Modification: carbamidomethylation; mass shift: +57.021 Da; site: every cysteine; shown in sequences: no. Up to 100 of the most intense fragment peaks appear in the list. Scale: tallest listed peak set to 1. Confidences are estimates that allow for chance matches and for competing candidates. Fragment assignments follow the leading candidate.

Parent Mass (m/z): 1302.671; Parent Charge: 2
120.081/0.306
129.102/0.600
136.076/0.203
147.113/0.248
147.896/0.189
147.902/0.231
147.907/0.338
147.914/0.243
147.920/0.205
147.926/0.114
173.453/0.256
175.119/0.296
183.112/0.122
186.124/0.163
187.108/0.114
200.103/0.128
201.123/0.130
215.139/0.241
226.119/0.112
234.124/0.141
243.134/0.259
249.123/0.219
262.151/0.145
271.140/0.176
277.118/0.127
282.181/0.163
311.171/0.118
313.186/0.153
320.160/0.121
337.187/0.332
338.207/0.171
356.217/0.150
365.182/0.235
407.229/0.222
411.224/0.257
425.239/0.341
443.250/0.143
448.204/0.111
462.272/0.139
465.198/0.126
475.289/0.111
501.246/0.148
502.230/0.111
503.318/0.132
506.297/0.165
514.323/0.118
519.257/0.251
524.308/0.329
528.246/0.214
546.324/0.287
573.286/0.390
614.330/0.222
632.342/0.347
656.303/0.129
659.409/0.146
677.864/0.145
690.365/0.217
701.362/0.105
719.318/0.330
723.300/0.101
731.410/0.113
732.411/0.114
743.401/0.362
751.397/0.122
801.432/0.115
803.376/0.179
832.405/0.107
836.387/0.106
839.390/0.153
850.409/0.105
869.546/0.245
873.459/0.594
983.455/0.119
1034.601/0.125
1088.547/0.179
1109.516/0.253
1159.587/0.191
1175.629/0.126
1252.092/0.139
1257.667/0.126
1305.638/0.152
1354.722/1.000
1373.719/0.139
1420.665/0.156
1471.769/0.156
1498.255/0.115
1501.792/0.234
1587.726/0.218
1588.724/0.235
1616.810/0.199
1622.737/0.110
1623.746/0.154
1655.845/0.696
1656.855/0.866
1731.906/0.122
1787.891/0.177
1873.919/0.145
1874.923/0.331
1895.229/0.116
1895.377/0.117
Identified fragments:
y1 175.119
y2 262.151
y7 873.459
y9 1088.547
y10 1159.587
y12 1373.719
y15 1655.845
y17 1873.919
b2 249.123
b3 320.160
b5 519.257
b6 632.342
b7 731.410
b5-H2O 501.246
b5-NH3 502.230
b6-H2O 614.330
int(AQA) 271.140
int(QAL) 313.186
immonium F 120.081
y15 M+1 1656.855
Best candidate: TFAQALVSMPNATLANTPITNWSR
Probability: 99%
Theoretical neutral mass: 2603.3166 Da; Matched intensity: 26%; Bond coverage: 12 of 23; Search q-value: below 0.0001; Source protein: Small-conductance mechanosensitive channel (SMUL_2449, A0AA86ANM1)

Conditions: Species in the dataset: Sulfurospirillum multivorans and Sulfurospirillum cavolei NBRC 109482. Peptides were generated by digestion with trypsin. The peptide ions were fragmented by HCD; the mass spectrometer was Orbitrap Fusion.